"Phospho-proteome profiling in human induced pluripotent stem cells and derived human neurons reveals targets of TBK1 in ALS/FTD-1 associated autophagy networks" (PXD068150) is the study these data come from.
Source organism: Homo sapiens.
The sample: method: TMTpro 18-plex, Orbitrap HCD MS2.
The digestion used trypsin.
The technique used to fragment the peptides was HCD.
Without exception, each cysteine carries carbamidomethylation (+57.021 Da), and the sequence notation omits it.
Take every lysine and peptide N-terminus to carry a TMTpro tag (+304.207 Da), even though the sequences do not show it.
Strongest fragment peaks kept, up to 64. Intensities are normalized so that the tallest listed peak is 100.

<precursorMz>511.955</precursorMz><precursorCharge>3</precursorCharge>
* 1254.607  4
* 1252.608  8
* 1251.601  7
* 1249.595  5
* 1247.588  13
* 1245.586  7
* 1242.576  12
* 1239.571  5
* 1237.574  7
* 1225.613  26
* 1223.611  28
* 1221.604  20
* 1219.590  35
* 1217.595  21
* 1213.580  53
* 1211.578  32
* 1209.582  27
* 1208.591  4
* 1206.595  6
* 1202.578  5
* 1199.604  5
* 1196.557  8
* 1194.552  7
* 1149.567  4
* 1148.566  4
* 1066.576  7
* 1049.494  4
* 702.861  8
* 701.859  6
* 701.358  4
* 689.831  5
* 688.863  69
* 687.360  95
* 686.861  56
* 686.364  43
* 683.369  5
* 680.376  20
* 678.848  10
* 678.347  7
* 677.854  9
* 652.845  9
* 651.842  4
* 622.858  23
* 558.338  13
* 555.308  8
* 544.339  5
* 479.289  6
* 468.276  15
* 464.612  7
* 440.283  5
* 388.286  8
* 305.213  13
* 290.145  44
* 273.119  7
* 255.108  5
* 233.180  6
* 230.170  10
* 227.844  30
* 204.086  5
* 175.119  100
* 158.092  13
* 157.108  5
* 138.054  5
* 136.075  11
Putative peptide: YSQKEDR
P(correct): 0.99
Modified residues: only the fixed ones
Calculated monoisotopic mass: 1532.8444 Da
Explained intensity: 27%
Backbone bonds with an ion: 6 of 6
Protein match: Tropomyosin alpha-1 chain (TPM1, P09493)
Taxon: Homo sapiens
Annotation:
136.075,immonium Y
157.108,y1-H2O
158.092,y1-NH3
175.119,y1
273.119,y2-NH3
290.145,y2
305.213,whole tag
440.283,a1
468.276,b1
555.308,b2
558.338,b4++
622.858,b5++
680.376,b6++
683.369,b3
1066.576,y6